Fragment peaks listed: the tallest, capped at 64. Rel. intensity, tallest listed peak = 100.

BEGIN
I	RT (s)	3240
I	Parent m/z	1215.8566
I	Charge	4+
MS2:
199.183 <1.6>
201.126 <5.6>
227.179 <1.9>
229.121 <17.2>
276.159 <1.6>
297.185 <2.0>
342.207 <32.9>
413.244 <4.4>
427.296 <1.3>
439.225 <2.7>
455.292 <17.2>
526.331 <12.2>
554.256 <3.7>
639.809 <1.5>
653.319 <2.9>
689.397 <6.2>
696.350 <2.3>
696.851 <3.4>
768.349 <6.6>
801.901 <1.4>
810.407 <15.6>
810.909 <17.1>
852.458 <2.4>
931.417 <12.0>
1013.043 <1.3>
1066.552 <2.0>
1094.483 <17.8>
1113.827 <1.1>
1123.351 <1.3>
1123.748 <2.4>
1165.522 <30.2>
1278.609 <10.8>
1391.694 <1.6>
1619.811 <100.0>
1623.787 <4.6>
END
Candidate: [Carbamyl]-IKKFIQENIFGIC[Carbamidomethyl]PHMTEDNKDLIQGKDLLIAYYDVDYEK [0.90]
Modified residues: carbamylation on the N-terminus and carbamidomethylation on C13; Chemical formula: C220H339N53O67S2; Calculated monoisotopic mass: 4859.4190 Da; Precursor mass error: -4.5 ppm; Neutral mass: 4859.397 Da; Residues the ladder does not order: I1-K27, D28-L29, E39-K40
Explained peaks:
- y2, 276.159
- y3, 439.225
- y4, 554.256
- y5, 653.319
- y6, 768.349
- y7, 931.417
- y8, 1094.483
- y9, 1165.522
- y10, 1278.609
- y10++, 639.809
- y11, 1391.694
- y11++, 696.350
- y13, 1619.811
- y13++, 810.407
- y13-NH3++, 801.901
- int LI-CO, 199.183
- int DL-CO, 201.126
- int LI, 227.179
- int DL, 229.121
- int DLI, 342.207
- int DLLI, 455.292
- y11++ isotope, 696.851
- y13++ isotope, 810.909

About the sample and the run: The sample material stems from Homo sapiens. The proteins had been digested by trypsin. Fragmentation | HCD.